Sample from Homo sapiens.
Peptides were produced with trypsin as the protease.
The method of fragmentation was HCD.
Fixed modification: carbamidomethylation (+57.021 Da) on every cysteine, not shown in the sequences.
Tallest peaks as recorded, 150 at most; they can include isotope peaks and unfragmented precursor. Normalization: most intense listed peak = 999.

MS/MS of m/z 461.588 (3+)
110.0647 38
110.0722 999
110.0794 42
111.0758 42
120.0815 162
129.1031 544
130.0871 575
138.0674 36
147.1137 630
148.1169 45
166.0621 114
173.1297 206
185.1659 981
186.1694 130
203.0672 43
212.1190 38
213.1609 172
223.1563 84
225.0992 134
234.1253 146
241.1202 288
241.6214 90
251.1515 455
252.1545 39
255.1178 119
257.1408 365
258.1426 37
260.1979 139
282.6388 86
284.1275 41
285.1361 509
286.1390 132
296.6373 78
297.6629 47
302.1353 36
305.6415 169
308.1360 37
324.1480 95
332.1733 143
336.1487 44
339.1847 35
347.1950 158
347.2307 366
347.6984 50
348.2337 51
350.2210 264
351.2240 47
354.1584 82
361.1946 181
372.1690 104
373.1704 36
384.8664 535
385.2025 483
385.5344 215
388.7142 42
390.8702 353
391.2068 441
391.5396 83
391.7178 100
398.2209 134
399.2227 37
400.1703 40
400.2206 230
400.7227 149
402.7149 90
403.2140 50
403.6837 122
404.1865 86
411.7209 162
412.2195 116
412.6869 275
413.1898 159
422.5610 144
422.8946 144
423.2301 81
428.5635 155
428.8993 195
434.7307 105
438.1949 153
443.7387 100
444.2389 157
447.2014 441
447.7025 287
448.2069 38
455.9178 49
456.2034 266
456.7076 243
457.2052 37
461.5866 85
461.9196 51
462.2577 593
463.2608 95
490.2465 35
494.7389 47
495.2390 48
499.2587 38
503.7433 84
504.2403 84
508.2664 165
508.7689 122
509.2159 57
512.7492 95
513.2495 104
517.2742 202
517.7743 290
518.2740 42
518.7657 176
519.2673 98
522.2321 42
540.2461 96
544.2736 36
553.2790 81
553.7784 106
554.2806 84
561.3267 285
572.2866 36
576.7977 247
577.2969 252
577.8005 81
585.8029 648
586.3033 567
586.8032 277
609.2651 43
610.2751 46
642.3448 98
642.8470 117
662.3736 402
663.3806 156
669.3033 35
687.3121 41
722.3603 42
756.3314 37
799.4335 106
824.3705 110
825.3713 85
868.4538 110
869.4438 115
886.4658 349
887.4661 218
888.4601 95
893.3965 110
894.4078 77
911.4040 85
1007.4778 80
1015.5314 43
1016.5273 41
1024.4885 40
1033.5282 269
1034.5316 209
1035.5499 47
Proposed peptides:
- VLHFSHTVDSLK, 0.99
Modified residues: none
Chemical formula: C63H99N17O18
Calculated monoisotopic mass: 1381.7354 Da
Explained intensity: 64%
Organism: Homo sapiens
Measured neutral mass: 1381.742 Da
Peak annotations:
immonium H	110.0722
immonium H 13C	111.0758
immonium F	120.0815
y1-H2O	129.1031
y1-NH3	130.0871
y1	147.1137
y1 13C	148.1169
a2	185.1659
a2 13C	186.1694
internal-DS	203.0672
b2	213.1609
internal-LH-CO	223.1563
internal-SH	225.0992
internal-LH	251.1515
internal-LH 13C	252.1545
internal-HF-CO	257.1408
internal-HF-CO 13C	258.1426
y2	260.1979
internal-VDS-H2O	284.1275
internal-HF	285.1361
internal-HF 13C	286.1390
internal-VDS	302.1353
y3	347.2307
y3 13C	348.2337
b3	350.2210
b3 13C	351.2240
internal-HFS-H2O	354.1584
b6^2	361.1946
internal-HFS	372.1690
internal-HFS 13C	373.1704
y10^3	390.8702
y10^3 13C	391.2068
y10^3 13C2	391.5396
internal-LHF	398.2209
internal-LHF 13C	399.2227
y7^2	400.2206
y7^2 13C	400.7227
b7-H2O^2	402.7149
b7-H2O^2 13C	403.2140
b7^2	411.7209
b7^2 13C	412.2195
y11^3	428.5635
y11^3 13C	428.8993
y8-H2O^2	434.7307
y8^2	443.7387
p-NH3^3	455.9178
p^3	461.5866
p^3 13C	461.9196
y9-H2O^2	508.2664
y9-H2O^2 13C	508.7689
y9^2	517.2742
b9^2	518.7657
b9^2 13C	519.2673
b10-H2O^2	553.2790
b10-H2O^2 13C	553.7784
b10-H2O^2 13C2	554.2806
y5	561.3267
y10-H2O^2	576.7977
y10-H2O^2 13C	577.2969
y10-H2O^2 13C2	577.8005
y10^2	585.8029
y10^2 13C	586.3033
y10^2 13C2	586.8032
y11^2	642.3448
y11^2 13C	642.8470
y6	662.3736
y6 13C	663.3806
y7	799.4335
y8-H2O	868.4538
y8-NH3	869.4438
y8	886.4658
y8 13C	887.4661
y9-H2O	1015.5314
y9-H2O 13C	1016.5273
y9	1033.5282
y9 13C	1034.5316